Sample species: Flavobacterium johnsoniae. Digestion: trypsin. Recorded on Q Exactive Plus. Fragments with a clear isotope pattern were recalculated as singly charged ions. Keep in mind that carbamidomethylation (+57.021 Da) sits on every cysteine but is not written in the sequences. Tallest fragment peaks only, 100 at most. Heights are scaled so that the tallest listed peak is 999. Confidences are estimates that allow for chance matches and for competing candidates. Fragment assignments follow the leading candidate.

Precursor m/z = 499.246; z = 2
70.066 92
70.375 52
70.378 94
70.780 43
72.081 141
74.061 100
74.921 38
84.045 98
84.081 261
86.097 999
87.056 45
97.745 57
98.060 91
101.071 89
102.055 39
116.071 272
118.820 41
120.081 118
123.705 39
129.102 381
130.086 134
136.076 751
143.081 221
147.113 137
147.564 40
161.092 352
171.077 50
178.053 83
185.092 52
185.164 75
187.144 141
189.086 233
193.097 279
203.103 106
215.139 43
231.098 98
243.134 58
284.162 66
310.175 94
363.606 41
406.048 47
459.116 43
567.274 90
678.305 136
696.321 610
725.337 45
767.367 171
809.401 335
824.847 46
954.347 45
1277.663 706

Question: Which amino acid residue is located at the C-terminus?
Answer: K = lysine.

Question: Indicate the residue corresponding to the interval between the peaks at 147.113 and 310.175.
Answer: That is a gap of 163.062, so it matches tyrosine (Y) (residue mass 163.063).

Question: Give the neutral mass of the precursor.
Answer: The expression (m/z − 1.00728) × 2 evaluates to 996.477 Da.

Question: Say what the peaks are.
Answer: 147.113 (y(1)+); 310.175 (y(2)+); 567.274 (y(4)+); 696.321 (y(5)+); 809.401 (y(6)+); 189.086 (b(2)+); 129.102 (y(1)-H2O+); 130.086 (y(1)-NH3+); 678.305 (y(5)-H2O+); 171.077 (b(2)-H2O+); 284.162 (b(3)-H2O+); 161.092 (a(2)+); 187.144 (internal TI-CO); 215.139 (internal TI); 243.134 (internal IE); 74.061 (Imm-T); 84.045 (Imm-E-H2O); 84.081 (Imm-K-NH3); 86.097 (Imm-L/I); 101.071 (Imm-Q); 102.055 (Imm-E); 136.076 (Imm-Y)

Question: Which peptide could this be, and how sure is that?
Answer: STIEEQYK (99%)

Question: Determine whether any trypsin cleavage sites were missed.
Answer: There are none.

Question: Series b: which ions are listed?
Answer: b2.